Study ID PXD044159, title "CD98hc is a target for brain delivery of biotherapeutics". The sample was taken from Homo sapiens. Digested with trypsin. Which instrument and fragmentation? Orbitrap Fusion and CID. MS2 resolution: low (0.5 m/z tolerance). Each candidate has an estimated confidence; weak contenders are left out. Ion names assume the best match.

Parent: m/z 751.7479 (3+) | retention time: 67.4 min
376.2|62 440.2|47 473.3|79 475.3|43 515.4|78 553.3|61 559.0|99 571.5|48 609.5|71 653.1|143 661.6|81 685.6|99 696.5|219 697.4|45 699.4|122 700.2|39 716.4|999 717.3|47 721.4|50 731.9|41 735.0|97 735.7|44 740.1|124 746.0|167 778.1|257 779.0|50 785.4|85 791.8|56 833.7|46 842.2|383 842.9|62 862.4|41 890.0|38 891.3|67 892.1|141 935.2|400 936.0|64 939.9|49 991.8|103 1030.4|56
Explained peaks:
376.2  y1 +K[+229.1629]
515.4  y7^2
559.0  y8^2 +S
609.5  y9^2 +T
653.1  y10^2 +S
696.5  y11^2 +S
778.1  y12^2 +Y
842.2  y13^2 +Q
935.2  y15^2 +SV
991.8  y16^2 +L
661.6  y16^3
571.5  b6
699.4  b7 +Q
862.4  b8 +Y
791.8  b15^2
890.0  b17^2 +PV
553.3  b6-18
746.0  parent-18^3
700.2  b7+i
Best hit: SALLSVQYSSTSSDRPVVK[+229.1629]
Confidence in the match: secure, 99%
Mods: a TMT 6/10/11-plex tag on K19
Chemical formula: C95[13C]4H166N25[15N]O33
Share of listed intensity explained: 51%
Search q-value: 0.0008
Protein: Hepatic and glial cell adhesion molecule (HEPACAM, Q14CZ8)
Order taken from the database: S1-L3, S5-V6, S13-R15, P16-V17